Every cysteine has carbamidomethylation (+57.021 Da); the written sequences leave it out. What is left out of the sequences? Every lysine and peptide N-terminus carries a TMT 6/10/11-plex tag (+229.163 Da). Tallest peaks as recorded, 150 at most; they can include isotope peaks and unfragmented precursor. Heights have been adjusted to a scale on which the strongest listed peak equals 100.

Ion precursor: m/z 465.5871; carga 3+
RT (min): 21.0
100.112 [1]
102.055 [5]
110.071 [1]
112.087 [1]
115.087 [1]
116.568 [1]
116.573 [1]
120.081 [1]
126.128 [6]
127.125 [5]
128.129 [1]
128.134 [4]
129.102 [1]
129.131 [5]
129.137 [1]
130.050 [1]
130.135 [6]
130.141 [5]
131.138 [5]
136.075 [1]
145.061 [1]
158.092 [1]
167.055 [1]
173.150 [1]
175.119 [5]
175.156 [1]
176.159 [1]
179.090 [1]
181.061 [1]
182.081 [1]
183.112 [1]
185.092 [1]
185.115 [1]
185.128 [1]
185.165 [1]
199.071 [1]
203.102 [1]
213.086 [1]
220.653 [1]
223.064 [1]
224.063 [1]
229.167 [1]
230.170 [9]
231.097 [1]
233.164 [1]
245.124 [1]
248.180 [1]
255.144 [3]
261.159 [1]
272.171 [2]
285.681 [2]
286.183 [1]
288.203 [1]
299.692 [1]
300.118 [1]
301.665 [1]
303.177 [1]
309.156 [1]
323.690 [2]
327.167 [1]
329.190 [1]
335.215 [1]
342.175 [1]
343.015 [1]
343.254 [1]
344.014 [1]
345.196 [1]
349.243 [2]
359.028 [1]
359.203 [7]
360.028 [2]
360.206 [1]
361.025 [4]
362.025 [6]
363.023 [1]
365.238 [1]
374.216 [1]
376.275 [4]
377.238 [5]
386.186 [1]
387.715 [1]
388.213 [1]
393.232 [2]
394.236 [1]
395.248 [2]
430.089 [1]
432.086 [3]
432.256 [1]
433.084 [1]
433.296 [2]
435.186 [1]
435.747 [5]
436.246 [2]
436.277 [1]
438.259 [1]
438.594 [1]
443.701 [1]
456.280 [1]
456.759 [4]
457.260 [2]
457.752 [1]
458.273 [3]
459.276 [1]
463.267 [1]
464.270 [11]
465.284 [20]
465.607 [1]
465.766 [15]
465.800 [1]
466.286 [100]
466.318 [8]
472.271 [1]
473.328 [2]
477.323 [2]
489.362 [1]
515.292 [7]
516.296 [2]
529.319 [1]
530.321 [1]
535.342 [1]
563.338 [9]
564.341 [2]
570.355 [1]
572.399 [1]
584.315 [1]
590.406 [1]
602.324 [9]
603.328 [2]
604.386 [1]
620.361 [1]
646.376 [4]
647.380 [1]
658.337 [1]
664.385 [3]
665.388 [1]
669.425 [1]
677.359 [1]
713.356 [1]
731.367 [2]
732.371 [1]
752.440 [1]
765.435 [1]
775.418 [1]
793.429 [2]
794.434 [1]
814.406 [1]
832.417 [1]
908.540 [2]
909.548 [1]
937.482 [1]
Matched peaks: 563.338: b3, 602.324: y6, 230.170: whole tag, 359.203: y3, 515.292: y5, 130.135: reporter ion, 126.128: reporter ion, 127.125: reporter ion, 129.131: reporter ion, 130.141: reporter ion, 102.055: E immonium, 131.138: reporter ion, 175.119: y1, 646.376: b4-H2O, 128.134: reporter ion, 664.385: b4, 458.273: y4, 255.144: y2-NH3, 564.341: b3 isotope, 603.328: y6 isotope, 731.367: y7, 393.232: b1, 272.171: y2, 516.296: y5 isotope, 793.429: b5, 203.102: int(TE-CO), 136.075: Y immonium, 713.356: y7-H2O, 231.097: int(TE), 158.092: y1-NH3, 535.342: a3, 213.086: int(TE-H2O), 647.380: b4-H2O isotope, 342.175: y3-NH3, 360.206: y3 isotope, 665.388: b4 isotope, 112.087: R-NH3 immonium, 832.417: y8, 436.277: a2, 775.418: b5-H2O, 584.315: y6-H2O, 365.238: a1, 937.482: b7, 765.435: a5, 145.061: int(SG), 794.434: b5 isotope, 301.665: y6++, 459.276: y4 isotope, 185.092: int(SP), 732.371: y7 isotope, 814.406: y8-H2O, 129.137: reporter ion, 394.236: b1 isotope, 128.129: reporter ion
Hits:
* YAVTESGVSPR: firm, 99%
Modifications: only the fixed ones; Formula: C58[13C]4H100N15[15N]O20; Calculated monoisotopic mass: 1393.7404 Da; Explained intensity: 35%

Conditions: The sample was obtained from Oceanidesulfovibrio marinus. Experimental condition: run type: fraction series; strain: CS1; material: cells. Digestion was done with trypsin. Instrument: Q Exactive Plus (fragmentation by HCD).